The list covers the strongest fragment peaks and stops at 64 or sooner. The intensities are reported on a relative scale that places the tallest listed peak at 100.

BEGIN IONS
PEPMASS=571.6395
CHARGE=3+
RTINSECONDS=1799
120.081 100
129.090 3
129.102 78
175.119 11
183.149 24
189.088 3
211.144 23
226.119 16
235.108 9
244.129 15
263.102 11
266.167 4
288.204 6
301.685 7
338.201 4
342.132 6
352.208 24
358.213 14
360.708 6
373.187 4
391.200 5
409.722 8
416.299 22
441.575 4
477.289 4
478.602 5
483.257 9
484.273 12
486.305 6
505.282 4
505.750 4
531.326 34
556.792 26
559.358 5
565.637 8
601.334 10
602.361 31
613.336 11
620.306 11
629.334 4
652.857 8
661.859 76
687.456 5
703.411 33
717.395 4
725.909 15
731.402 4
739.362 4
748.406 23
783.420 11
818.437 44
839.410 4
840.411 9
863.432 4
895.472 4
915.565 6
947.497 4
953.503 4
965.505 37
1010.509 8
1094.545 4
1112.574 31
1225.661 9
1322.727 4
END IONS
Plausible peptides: {"FDKPLFFDTADKIR": "99%"}
Mods: none
Molecular formula: C81H121N19O22
Backbone bonds with an ion: 13 of 13
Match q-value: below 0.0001
Species: Cellulophaga lytica
Neutral mass: 1711.897 Da
Residues whose order the peaks leave open: none
Labelled peaks:
175.119 y1+
288.204 y2+
416.299 y3+
531.326 y4+
266.167 y4++
602.361 y5+
301.685 y5++
703.411 y6+
352.208 y6++
818.437 y7+
409.722 y7++
965.505 y8+
483.257 y8++
1112.574 y9+
556.792 y9++
1225.661 y10+
613.336 y10++
661.859 y11++
441.575 y11+++
725.909 y12++
484.273 y12+++
783.420 y13++
263.102 b2+
391.200 b3+
601.334 b5+
748.406 b6+
895.472 b7+
1010.509 b8+
505.750 b8++
947.497 y8-H2O+
652.857 y11-H2O++
717.395 y12-NH3++
373.187 b3-H2O+
235.108 a2+
565.637 parent-H2O+++
183.149 int. PL-CO
211.144 int. PL
244.129 int. DK
358.213 int. PLF
486.305 int. KPLF
505.282 int. PLFF
620.306 int. PLFFD
120.081 F immonium

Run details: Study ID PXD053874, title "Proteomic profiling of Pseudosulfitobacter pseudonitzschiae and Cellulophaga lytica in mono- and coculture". The study's record names Cellulophaga lytica and Pseudosulfitobacter pseudonitzschiae. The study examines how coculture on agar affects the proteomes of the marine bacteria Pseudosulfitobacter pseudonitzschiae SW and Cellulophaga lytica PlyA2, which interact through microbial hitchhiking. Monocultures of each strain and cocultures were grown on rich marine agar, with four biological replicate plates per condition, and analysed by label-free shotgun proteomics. Peptides were produced with trypsin as the protease. Peptides were fragmented with HCD and the spectra were recorded on Orbitrap Exploris 480.